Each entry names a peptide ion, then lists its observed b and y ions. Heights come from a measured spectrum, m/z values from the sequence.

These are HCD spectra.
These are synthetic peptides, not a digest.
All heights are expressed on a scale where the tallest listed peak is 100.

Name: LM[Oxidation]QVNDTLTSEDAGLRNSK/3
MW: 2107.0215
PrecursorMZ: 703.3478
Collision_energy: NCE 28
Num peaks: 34
147.113 4 y1
234.145 2 y2
261.127 45 b2
337.701 1 y6++
348.188 3 y3
373.219 9 y7++
389.185 20 b3
430.733 3 y8++
488.254 8 b4
504.289 3 y4
538.770 7 y10++
589.294 17 y11++
602.297 2 b5
617.373 2 y5
645.836 7 y12++
674.394 9 y6
696.360 24 y13++
717.324 3 b6
745.432 19 y7
753.873 14 y14++
810.895 84 y15++
818.371 4 b7
860.429 72 y16++
924.458 100 y17++
931.455 2 b8
989.501 9 y9
997.976 9 y18++
1032.503 2 b9
1076.533 17 y10
1177.581 19 y11
1290.665 6 y12
1391.713 4 y13
1506.740 2 y14
1620.782 3 y15

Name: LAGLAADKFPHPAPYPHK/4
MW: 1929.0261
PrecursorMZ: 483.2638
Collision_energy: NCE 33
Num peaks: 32
147.113 37 y1
185.128 36 b2
191.116 3 y3++
242.150 60 b3
284.172 13 y2
321.174 14 y5++
374.542 4 b11+++
381.224 73 y3
405.219 38 y7++
473.748 16 y8++
502.261 9 y13+++
522.275 12 y9++
525.940 20 y14+++
544.288 11 y4
561.309 13 b11++
563.635 10 y15+++
582.642 30 y16+++
595.314 10 b17+++
595.809 8 y10++
606.321 31 y17+++
609.835 4 b12++
641.341 100 y5
659.856 17 y11++
712.378 19 y6
717.370 24 y12++
752.888 45 y13++
775.412 9 b15++
788.407 41 y14++
809.430 71 y7
844.949 5 y15++
1043.542 25 y9
1190.611 4 y10

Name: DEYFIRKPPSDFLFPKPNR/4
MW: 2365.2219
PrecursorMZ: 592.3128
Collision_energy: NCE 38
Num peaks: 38
175.119 17 y1
193.611 2 y3++
245.077 31 b2
257.658 2 y4++
289.162 3 y2
306.185 17 y5++
379.719 9 y6++
386.215 74 y3
408.140 12 b3
439.903 1 y11+++
472.254 3 y12+++
509.795 3 y8++
514.310 13 y4
525.274 3 b8++
555.209 3 b4
567.309 4 y9++
604.681 2 y15+++
610.825 2 y10++
611.362 100 y5
617.317 7 b10++
618.314 4 b15+++
653.704 4 y16+++
659.351 8 y11++
674.830 7 b11++
707.878 6 y12++
708.058 5 y17+++
731.377 1 b18+++
748.364 4 b12++
758.431 25 y6
804.906 2 b13++
824.394 4 b6
871.515 7 y7
906.518 2 y15++
952.489 8 b7
1018.583 2 y8
1133.610 2 y9
1220.642 1 y10
1317.695 2 y11

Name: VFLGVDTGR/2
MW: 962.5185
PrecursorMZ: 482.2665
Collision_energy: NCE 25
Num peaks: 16
175.119 1 y1
232.140 1 y2
247.144 74 b2
274.145 1 y5++
333.188 8 y3
359.198 17 y7++
360.228 9 b3
417.250 5 b4
432.732 8 y8++
448.215 16 y4
516.318 2 b5
547.283 10 y5
604.305 78 y6
631.345 1 b6
717.389 100 y7
864.457 10 y8

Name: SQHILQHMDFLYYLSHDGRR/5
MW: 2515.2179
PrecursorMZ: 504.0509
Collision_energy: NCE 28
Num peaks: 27
130.085 4 y3+++
175.119 21 y1
194.624 3 y3++
216.098 3 b2
252.138 16 y4++
280.819 2 y7+++
320.667 10 y5++
335.174 3 y8+++
353.157 6 b3
364.183 51 y6++
388.242 11 y3
389.528 3 y9+++
420.725 67 y7++
422.725 2 b7++
466.241 3 b4
502.257 100 y8++
503.268 25 y4
545.759 56 b9++
583.789 46 y9++
619.293 86 b10++
640.327 3 y5
640.331 3 y10++
675.835 48 b11++
684.335 8 y16+++
707.383 3 b6
757.366 15 b12++
1237.578 2 b10

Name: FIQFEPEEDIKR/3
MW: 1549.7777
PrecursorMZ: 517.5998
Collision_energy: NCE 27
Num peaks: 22
175.119 5 y1
208.653 2 y3++
261.160 26 b2
266.166 1 y4++
303.214 3 y2
330.687 3 y5++
389.218 13 b3
395.209 1 y6++
416.298 5 y3
443.735 100 y7++
508.256 7 y8++
531.325 7 y4
536.287 1 b4
581.791 32 y9++
645.820 49 y10++
660.367 8 y5
665.329 2 b5
702.362 7 y11++
789.410 5 y6
886.463 54 y7
1015.505 11 y8
1162.574 3 y9

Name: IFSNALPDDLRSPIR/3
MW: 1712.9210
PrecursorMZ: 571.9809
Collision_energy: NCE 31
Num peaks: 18
175.119 4 y1
261.160 9 b2
348.192 1 b3
371.240 13 y6++
385.256 1 y3
428.754 7 y7++
462.235 1 b4
472.288 1 y4
533.272 2 b5
534.793 22 y9++
591.336 15 y10++
626.854 14 y11++
683.875 15 y12++
727.392 100 y13++
741.473 3 y6
800.926 24 y14++
856.500 1 y7
1068.580 2 y9

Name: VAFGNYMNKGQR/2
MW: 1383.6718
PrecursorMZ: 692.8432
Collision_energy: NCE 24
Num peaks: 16
171.113 11 b2
175.119 5 y1
303.178 2 y2
318.181 3 b3
360.199 11 y3
505.745 5 y8++
534.256 23 y9++
602.337 11 y5
607.790 100 y10++
643.309 29 y11++
652.309 5 b6
733.377 16 y6
896.441 14 y7
1010.484 8 y8
1067.505 19 y9
1214.573 11 y10

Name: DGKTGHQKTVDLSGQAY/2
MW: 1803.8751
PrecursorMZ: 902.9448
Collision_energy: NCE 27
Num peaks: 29
182.081 4 y1
253.118 6 y2
301.151 4 b3
381.177 5 y3
402.198 5 b4
438.198 3 y4
459.220 3 b5
525.230 7 y5
596.279 13 b6
638.314 10 y6
640.833 9 b12++
684.349 15 b13++
712.860 11 b14++
724.337 11 b7
753.341 5 y7
776.889 73 b15++
812.408 100 b16++
816.921 2 y15++
845.431 19 y16++
852.432 9 b8
953.457 6 y9
953.480 6 b9
1052.548 13 b10
1081.552 4 y10
1167.575 12 b11
1209.611 3 y11
1280.659 11 b12
1367.691 3 b13
1424.713 3 b14

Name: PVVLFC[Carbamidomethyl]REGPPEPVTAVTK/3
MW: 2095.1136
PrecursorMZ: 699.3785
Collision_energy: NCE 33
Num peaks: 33
147.113 13 y1
197.128 100 b2
248.160 36 y2
296.197 45 b3
347.229 12 y3
358.221 3 y7++
409.281 8 b4
418.266 10 y4
436.744 1 b7++
471.269 1 y9++
519.314 14 y5
519.795 6 y10++
529.776 6 b9++
556.349 1 b5
578.303 3 b10++
618.382 1 y6
690.878 3 y13++
691.350 11 b12++
715.435 22 y7
739.877 1 b13++
770.893 13 y14++
789.411 2 b14++
844.427 34 y15++
875.453 2 b16++
900.969 39 y16++
941.530 11 y9
950.503 59 y17++
1000.038 13 y18++
1001.524 4 b8
1038.583 4 y10
1058.545 9 b9
1095.604 2 y11
1381.693 5 b12

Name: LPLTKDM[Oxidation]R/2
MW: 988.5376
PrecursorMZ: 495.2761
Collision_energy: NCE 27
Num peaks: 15
175.119 5 y1
211.144 13 b2
322.154 13 y2
324.228 4 b3
333.666 2 y5++
390.208 10 y6++
425.276 3 b4
437.181 7 y3
438.734 100 y7++
553.371 2 b5
565.276 7 y4
666.324 18 y5
668.398 7 b6
779.408 17 y6
876.461 5 y7

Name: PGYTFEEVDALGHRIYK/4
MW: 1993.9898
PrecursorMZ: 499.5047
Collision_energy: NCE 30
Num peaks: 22
147.113 14 y1
155.081 9 b2
310.176 8 y2
318.145 20 b3
358.714 2 y5++
387.224 12 y6++
419.193 41 b4
443.767 17 y7++
479.285 37 y8++
536.799 100 y9++
566.261 26 b5
579.361 3 y4
586.333 58 y10++
633.320 5 y16+++
650.854 47 y11++
695.304 16 b6
715.375 16 y12++
773.442 23 y6
824.346 15 b7
886.526 5 y7
957.563 3 y8
1072.590 4 y9

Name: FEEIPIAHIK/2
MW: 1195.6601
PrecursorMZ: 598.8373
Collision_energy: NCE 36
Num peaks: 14
147.113 3 y1
260.197 6 y2
277.118 100 b2
339.719 9 y6++
397.256 23 y3
406.161 49 b3
468.293 21 y4
519.245 1 b4
581.377 5 y5
678.430 92 y6
791.514 10 y7
920.556 12 y8
937.478 1 b8
1049.599 3 y9

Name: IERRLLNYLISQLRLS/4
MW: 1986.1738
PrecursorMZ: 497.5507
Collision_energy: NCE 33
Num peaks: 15
106.050 3 y1
219.134 2 y2
352.208 3 y6++
375.235 9 y3
448.277 28 b7++
465.293 3 y8++
488.319 34 y4
529.809 92 b8++
586.351 100 b9++
590.356 6 b14+++
616.378 21 y5
642.893 25 b10++
703.410 61 y6
750.438 2 b12++
816.494 11 y7